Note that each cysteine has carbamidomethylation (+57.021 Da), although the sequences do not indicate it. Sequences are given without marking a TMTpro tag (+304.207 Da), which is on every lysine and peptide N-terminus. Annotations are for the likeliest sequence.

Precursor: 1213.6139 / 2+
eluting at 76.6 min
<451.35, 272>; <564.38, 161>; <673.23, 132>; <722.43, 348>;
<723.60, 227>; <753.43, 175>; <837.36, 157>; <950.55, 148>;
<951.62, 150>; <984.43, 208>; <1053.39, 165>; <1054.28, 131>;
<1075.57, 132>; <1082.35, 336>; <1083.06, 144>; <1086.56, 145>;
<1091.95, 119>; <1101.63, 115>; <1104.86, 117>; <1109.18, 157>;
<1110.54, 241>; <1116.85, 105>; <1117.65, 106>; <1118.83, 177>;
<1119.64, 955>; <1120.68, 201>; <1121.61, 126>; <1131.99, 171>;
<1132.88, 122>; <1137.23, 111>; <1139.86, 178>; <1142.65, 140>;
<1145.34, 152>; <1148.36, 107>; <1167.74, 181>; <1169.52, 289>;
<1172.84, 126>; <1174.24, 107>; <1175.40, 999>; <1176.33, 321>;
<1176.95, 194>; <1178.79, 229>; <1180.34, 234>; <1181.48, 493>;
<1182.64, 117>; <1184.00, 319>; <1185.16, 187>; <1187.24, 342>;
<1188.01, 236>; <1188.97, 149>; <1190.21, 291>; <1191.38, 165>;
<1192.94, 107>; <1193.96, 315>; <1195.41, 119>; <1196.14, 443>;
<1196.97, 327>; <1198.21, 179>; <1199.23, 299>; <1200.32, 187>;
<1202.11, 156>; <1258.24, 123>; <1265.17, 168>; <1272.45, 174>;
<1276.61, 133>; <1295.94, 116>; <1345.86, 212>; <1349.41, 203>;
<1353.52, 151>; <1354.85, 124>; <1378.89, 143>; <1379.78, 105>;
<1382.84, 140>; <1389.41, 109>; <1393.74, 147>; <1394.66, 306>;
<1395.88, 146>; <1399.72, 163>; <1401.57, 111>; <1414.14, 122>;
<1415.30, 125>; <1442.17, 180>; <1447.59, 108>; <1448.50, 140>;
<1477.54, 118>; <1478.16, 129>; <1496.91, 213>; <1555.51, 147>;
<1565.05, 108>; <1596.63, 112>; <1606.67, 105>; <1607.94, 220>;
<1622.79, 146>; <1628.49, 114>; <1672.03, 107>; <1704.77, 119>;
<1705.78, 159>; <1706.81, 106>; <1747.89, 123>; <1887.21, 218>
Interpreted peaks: 451.35 [y1], 564.38 [y2], 722.43 [y4], 837.36 [y5], 950.55 [y6], 753.43 [b4], 984.43 [b6], 1704.77 [b12], 1053.39 [b7-H3PO4], 1606.67 [b12-H3PO4], 1054.28 [b7-H3PO4 isotope]
Possible peptides:
- VGYEACS[+79.9663]LPDLDSALK (confidence 90%)
PTMs: phosphorylation on S7; Elemental formula: C91[13C]14H171N20[15N]4O36PS; Calculated mass: 2425.2097 Da; Share of listed intensity explained: 10%; Protein match: Organic solute transporter subunit alpha (Slc51a, Q8R000); Location: 324-339; Taxon: Mus musculus; Neutral mass: 2425.213 Da; Stretches of unproven order: V1-E4, A5-C6, S7-D10, S13-A14

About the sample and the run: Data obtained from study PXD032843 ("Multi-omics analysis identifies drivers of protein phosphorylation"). Source species: Mus musculus. Conditions of this sample: strain: Collaborative Cross strains (mixed in multiplex); material: kidney; treatment: fasted 6 hours; extract: Fe-NTA phosphopeptide enrichment; multiplexed samples: male and female mice of 58 Collaborative Cross strains plus pooled reference. Protein digestion was performed with Lys-C. The method of fragmentation was CID. The fragment scans are low resolution (about ±0.5 m/z).